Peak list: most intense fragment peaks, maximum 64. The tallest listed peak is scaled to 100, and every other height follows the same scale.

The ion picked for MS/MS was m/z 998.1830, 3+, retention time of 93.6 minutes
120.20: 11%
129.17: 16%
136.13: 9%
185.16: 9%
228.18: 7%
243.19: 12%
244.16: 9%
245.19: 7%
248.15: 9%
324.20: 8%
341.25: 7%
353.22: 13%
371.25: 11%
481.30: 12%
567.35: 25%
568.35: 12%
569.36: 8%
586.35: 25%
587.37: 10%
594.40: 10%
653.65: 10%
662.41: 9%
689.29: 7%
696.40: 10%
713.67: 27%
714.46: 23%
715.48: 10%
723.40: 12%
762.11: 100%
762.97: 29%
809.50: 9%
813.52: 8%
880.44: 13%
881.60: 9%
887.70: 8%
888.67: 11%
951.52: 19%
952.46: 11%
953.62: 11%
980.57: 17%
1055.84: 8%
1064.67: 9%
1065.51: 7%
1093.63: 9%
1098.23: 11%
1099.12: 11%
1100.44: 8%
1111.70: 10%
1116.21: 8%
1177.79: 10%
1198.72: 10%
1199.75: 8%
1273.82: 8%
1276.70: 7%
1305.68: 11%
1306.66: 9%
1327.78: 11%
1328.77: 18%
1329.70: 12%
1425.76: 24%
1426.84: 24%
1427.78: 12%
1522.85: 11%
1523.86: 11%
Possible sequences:
- [Gln->pyro-Glu]-QLQQLEKELETFPPPEDLHDKFVTK 99%
Molecular formula: C137H210N32O43; Calculated monoisotopic mass: 2991.5230 Da; Precursor mass error: +1.4 ppm; Source protein: Protein diaphanous homolog 3 (DIAPH3, Q9NSV4); Position in protein: 928-952; Protein's organism: Homo sapiens; Order not fixed by the main ion series: Q1-Q3, K7-E8, E10-T11, P15-V23, T24-K25
Assigned peaks: 762.11: y_13++, 713.67: y_12++, 1426.84: y_12 M+1, 1425.76: y_12, 1328.77: y_11, 980.57: b_8, 129.17: y_1-H2O, 353.22: b_3, 723.40: b_6, 481.30: b_4, 1329.70: y_11 M+1, 1522.85: y_13, 1305.68: b_11-H2O, 1523.86: y_13 M+1, 120.20: imm(F), 594.40: b_5, 1093.63: b_9, 248.15: y_2, 662.41: b_11++

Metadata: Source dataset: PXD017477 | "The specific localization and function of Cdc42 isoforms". Species sampled: Homo sapiens. Sample conditions: strain: HEK; material: cell lysate; extract: GFP-Trap immunoprecipitation, on-bead trypsin/LysC digest; time: 2 days after transfection. The digestion used trypsin. Instrument: Orbitrap Fusion; fragmentation: HCD. The fragment scans are low resolution (about ±0.5 m/z).